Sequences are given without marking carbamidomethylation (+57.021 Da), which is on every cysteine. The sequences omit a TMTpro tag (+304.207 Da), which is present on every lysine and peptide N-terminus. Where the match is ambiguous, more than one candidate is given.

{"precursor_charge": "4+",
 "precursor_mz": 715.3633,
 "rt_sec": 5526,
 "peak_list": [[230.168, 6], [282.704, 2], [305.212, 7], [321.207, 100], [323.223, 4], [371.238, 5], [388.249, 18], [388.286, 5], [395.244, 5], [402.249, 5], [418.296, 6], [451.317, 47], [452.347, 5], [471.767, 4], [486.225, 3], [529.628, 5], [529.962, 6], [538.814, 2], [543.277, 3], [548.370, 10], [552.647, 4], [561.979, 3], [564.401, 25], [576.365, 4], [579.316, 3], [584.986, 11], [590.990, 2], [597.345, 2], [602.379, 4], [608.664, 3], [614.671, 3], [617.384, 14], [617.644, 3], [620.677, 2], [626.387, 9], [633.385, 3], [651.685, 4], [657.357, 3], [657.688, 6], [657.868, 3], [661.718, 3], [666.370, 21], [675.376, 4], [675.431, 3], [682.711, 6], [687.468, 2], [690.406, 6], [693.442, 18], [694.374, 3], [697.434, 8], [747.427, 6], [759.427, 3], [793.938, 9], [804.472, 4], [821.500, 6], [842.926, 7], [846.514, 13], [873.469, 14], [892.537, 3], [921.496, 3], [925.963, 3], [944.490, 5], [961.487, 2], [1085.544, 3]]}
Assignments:
451.317	y1 +K
564.401	y2 +L
282.704	y2++
693.442	y3 +E
821.500	y4 +Q
892.537	y5 +A
538.814	y7++ +PS
418.296	b1 +L
576.365	b3 +GT
633.385	b4 +G
690.406	b5 +G
747.427	b6 +G
675.431	y3-H2O
804.472	y4-NH3
402.249	y4-H2O++
873.469	b8-H3PO4
1085.544	b10-H3PO4
759.427	b11-H3PO4++
842.926	b12-H3PO4++
548.370	a3
305.212	cleaved tag
Assignment: LGTGGGGS(+79.97)PDKS(+79.97)PSAQELK
Certainty: 0.95
Modified residues: phosphorylation on S8 and phosphorylation on S12
Chemical formula: C98[13C]21H201N25[15N]6O44P2
Calculated monoisotopic mass: 2857.4446 Da
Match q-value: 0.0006
Neutral mass: 2857.424 Da
Order taken from the database: G2-T3, G7-S12, P13-S14

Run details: Conditions of this sample: fraction: 6. The peptides come from proteins digested with trypsin. Fragmentation: HCD.